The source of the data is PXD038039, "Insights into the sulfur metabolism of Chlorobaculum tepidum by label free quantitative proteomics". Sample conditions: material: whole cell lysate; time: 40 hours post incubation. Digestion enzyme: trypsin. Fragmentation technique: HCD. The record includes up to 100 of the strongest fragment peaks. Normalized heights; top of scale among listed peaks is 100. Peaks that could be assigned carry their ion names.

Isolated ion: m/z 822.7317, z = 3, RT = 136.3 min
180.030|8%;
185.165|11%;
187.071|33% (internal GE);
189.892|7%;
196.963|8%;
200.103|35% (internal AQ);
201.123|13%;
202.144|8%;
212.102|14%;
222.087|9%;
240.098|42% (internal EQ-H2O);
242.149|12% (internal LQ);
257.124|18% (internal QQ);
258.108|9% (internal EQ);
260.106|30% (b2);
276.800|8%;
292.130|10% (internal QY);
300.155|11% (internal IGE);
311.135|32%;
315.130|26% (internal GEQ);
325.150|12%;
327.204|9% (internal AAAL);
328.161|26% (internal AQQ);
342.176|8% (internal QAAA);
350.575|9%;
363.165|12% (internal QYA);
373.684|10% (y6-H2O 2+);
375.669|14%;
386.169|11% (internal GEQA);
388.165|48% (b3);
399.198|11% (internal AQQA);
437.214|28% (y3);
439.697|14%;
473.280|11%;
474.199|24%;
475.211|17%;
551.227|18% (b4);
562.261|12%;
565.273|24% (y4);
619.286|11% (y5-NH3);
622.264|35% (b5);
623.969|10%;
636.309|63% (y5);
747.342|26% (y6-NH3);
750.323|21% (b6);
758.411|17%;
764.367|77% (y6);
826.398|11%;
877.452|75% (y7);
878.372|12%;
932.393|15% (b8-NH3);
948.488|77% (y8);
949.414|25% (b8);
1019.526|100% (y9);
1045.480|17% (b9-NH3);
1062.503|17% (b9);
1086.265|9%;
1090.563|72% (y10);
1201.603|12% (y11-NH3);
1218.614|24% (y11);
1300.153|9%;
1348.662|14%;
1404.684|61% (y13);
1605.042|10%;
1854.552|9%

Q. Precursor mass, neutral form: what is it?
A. Computed: 2465.173 Da. Method: (m/z − 1.00728) × 3.

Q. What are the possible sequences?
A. MQQYAQQAIGEQAAALQAQFDR (prob. 99%)

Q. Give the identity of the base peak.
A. The signal at m/z 1019.526 corresponds to y9, namely the last 9 residues (AALQAQFDR), charge 1+.

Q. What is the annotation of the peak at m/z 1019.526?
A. Ion: y9. m/z: 1019.526. Corresponds to the last 9 residues (AALQAQFDR), charge 1+.